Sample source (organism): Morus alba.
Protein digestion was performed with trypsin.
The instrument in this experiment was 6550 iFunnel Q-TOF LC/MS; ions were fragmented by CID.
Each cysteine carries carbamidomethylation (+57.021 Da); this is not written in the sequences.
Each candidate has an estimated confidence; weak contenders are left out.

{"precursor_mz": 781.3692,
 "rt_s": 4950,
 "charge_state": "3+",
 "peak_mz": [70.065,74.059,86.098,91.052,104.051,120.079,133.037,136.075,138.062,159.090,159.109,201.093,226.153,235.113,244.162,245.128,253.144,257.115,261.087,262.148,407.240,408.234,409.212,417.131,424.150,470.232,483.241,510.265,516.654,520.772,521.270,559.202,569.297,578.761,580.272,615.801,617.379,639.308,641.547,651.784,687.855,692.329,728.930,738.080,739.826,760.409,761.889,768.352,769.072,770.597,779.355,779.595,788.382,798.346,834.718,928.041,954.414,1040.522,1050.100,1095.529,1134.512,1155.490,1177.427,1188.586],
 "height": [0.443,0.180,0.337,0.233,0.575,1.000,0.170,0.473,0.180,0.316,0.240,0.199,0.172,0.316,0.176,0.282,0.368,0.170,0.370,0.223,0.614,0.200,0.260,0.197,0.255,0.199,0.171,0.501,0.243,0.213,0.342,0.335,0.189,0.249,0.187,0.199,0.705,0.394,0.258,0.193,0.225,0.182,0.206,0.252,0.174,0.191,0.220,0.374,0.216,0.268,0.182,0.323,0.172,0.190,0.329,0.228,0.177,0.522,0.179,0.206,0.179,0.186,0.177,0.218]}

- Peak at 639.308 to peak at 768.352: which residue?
  For a gap of 129.044, the match is glutamate (E), with residue mass 129.043.

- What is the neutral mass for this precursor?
  Multiplying (m/z − 1.00728) by 3 gives a neutral mass of 2341.086 Da.

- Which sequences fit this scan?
    HGVLPIYMEFSNDAEETFSR - 0.99

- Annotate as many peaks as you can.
  imm(P) at 70.065, imm(T) at 74.059, imm(L/I) at 86.098, imm(M) at 104.051, imm(F) at 120.079, imm(Y) at 136.075, y2-NH3 at 245.128, y2 at 262.148, b4 at 407.240, y4 at 510.265, b9 2+ at 520.772, b6 at 617.379, y5 at 639.308, y11 2+ at 651.784, y6 at 768.352, b14-NH3 2+ at 779.355, y8 at 954.414, b9 at 1040.522, y10 at 1155.490

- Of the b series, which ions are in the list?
  b4, b6 and b9.

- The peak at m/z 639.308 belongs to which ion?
  m/z 639.308 is labelled y5, which refers to the last 5 residues (ETFSR), charge 1+.

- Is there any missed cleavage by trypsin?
  Count: 0.